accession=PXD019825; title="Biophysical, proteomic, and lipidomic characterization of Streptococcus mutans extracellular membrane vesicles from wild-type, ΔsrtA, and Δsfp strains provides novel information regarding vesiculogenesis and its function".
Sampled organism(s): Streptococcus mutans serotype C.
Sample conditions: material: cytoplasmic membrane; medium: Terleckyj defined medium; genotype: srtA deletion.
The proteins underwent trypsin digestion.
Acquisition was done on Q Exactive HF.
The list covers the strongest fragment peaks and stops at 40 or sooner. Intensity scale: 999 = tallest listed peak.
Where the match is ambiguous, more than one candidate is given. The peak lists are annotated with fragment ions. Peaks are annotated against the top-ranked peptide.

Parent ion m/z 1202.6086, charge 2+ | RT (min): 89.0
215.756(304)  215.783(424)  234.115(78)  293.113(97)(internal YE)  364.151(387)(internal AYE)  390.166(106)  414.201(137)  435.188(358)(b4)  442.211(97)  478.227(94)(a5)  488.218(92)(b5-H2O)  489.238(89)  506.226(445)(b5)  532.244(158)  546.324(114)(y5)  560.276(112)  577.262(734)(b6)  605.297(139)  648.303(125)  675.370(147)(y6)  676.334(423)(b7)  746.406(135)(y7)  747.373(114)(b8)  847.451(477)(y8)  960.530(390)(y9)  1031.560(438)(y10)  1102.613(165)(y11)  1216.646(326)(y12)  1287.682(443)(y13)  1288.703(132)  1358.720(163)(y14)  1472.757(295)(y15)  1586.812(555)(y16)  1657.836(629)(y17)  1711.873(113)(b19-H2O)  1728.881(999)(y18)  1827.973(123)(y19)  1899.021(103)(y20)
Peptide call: AAYEAAVAANNAANAALTAENTAIK (confidence 0.99)
PTMs: none; Molecular formula: C102H166N30O37; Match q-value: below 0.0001; Precursor neutral mass: 2403.203 Da; Stretches of unproven order: A1-E4, N21-K25